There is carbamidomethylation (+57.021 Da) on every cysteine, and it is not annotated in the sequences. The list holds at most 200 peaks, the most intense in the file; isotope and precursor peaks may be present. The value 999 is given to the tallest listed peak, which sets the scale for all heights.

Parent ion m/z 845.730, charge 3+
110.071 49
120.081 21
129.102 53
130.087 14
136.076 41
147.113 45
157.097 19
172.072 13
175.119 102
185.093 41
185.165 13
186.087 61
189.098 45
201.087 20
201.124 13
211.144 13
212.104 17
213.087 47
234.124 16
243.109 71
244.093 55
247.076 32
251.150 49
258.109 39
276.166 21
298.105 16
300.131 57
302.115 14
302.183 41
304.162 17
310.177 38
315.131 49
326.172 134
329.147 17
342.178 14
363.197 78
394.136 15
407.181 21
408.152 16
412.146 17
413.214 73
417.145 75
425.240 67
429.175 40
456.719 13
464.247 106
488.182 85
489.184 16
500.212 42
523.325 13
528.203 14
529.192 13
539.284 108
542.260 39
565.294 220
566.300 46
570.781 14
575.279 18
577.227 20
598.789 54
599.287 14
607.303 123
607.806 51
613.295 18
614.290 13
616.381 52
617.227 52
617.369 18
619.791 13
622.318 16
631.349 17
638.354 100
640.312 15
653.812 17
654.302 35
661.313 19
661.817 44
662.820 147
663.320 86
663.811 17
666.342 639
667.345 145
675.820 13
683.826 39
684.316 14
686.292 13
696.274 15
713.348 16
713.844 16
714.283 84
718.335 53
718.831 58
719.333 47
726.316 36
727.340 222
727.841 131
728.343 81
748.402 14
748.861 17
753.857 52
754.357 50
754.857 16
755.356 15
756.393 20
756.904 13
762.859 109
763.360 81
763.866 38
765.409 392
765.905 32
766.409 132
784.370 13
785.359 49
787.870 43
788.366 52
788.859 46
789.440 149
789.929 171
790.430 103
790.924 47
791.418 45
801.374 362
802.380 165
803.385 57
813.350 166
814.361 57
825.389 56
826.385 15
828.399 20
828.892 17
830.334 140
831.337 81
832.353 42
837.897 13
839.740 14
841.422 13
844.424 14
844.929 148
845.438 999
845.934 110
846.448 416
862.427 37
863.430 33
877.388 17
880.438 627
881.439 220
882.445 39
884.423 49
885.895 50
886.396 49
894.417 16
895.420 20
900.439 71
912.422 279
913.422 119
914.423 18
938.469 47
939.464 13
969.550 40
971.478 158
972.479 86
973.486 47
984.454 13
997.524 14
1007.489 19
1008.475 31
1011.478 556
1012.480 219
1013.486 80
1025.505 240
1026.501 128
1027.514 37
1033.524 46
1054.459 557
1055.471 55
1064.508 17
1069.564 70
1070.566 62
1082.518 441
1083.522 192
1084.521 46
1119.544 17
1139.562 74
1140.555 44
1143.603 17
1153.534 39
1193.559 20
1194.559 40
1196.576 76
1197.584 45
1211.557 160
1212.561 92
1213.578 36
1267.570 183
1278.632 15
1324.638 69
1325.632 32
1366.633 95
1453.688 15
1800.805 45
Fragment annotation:
* 110.07 = imm. H
* 136.08 = imm. Y
* 157.10 = a2
* 172.07 = int. GGG
* 175.12 = y1
* 185.09 = b2
* 186.09 = int. GQ
* 201.09 = int. EA
* 201.12 = int. VT
* 212.10 = int. PN
* 243.11 = int. GGQ
* 247.08 = int. MD
* 258.11 = int. QE
* 276.17 = y2
* 300.13 = int. GGGQ
* 315.13 = int. GQE
* 329.15 = int. QEA
* 363.20 = y3
* 407.18 = b7++
* 456.72 = b8++
* 464.25 = y4
* 565.29 = y5
* 566.30 = y5 iso1
* 577.23 = b5
* 598.79 = b12++
* 599.29 = b12++ iso1
* 653.81 = b13-H2O++
* 654.30 = b13-NH3++
* 661.31 = y12-H2O++
* 662.82 = b13++
* 663.32 = b13++ iso1
* 666.34 = y6
* 667.35 = y6 iso1
* 686.29 = a6
* 696.27 = b6-H2O
* 714.28 = b6
* 718.34 = b14-H2O++
* 718.83 = b14-NH3++
* 719.33 = b14-NH3++ iso1
* 727.34 = b14++
* 727.84 = b14++ iso1
* 728.34 = b14++ iso2
* 753.86 = b15-H2O++
* 754.36 = b15-H2O++ iso1
* 754.86 = b15-H2O++ iso2
* 755.36 = b15-H2O++ iso3
* 762.86 = b15++
* 763.36 = b15++ iso1
* 763.87 = b15++ iso2
* 765.41 = y7
* 766.41 = y7 iso1
* 784.37 = y22+++
* 785.36 = a7
* 813.35 = b7
* 814.36 = b7 iso1
* 839.74 = precursor-H2O+++
* 862.43 = y8-H2O
* 863.43 = y8-H2O iso1
* 877.39 = b17-NH3++
* 880.44 = y8
* 881.44 = y8 iso1
* 882.45 = y8 iso2
* 884.42 = a8
* 885.90 = b17++
* 886.40 = b17++ iso1
* 894.42 = b8-H2O
* 912.42 = b8
* 913.42 = b8 iso1
* 914.42 = b8 iso2
* 971.48 = y19-NH3++
* 1007.49 = b9-H2O
* 1008.48 = b9-NH3
* 1011.48 = y9
* 1012.48 = y9 iso1
* 1013.49 = y9 iso2
* 1025.51 = b9
* 1026.50 = b9 iso1
* 1064.51 = b10-H2O
* 1082.52 = b10
* 1083.52 = b10 iso1
* 1084.52 = b10 iso2
* 1139.56 = b11
* 1140.56 = b11 iso1
* 1193.56 = y11-H2O
* 1196.58 = b12
* 1197.58 = b12 iso1
* 1211.56 = y11
* 1212.56 = y11 iso1
* 1324.64 = b13
* 1325.63 = b13 iso1
* 1453.69 = b14
Putative peptide: SPNYDHVVLGGGQEAMDVTTTSTR
Match confidence: firm, 99%
Chemical formula: C105H167N31O40S
Matched intensity: 55%
Organism: Homo sapiens

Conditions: Sample organism: Homo sapiens. Fragmentation method: HCD.